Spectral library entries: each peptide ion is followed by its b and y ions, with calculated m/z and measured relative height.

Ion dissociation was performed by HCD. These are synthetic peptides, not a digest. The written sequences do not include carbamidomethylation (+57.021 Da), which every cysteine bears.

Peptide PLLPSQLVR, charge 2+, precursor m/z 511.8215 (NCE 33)
- 175.1190 | 6 "y1"
- 211.1441 | 65 "b2"
- 274.1874 | 1 "y2"
- 324.2282 | 8 "b3"
- 350.2110 | 10 "y6^2"
- 387.2714 | 1 "y3"
- 406.7531 | 2 "y7^2"
- 421.2809 | 1 "b4"
- 515.3300 | 2 "y4"
- 602.3621 | 6 "y5"
- 699.4148 | 100 "y6"
- 812.4988 | 35 "y7"
- 925.5829 | 13 "y8"

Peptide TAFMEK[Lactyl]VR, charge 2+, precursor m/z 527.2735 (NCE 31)
- 173.0921 | 64 "b2"
- 175.1190 | 25 "y1"
- 274.1874 | 14 "y2"
- 302.1767 | 1 "y4^2"
- 320.1605 | 23 "b3"
- 367.6969 | 2 "y5^2"
- 441.2311 | 7 "y6^2"
- 451.2010 | 1 "b4"
- 474.3035 | 26 "y3"
- 603.3461 | 82 "y4"
- 734.3865 | 89 "y5"
- 879.4280 | 2 "b7"
- 881.4550 | 100 "y6"
- 952.4921 | 11 "y7"

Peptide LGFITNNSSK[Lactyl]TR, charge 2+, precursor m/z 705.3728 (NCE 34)
- 171.1128 | 5 "b2"
- 175.1190 | 15 "y1"
- 276.1666 | 3 "y2"
- 318.1812 | 30 "b3"
- 431.2653 | 2 "b4"
- 476.2827 | 6 "y3"
- 563.3148 | 9 "y4"
- 620.3200 | 1 "y10^2"
- 650.3468 | 17 "y5"
- 764.3897 | 19 "y6"
- 878.4326 | 39 "y7"
- 979.4803 | 100 "y8"
- 1092.5643 | 24 "y9"
- 1239.6328 | 2 "y10"
- 1296.6543 | 6 "y11"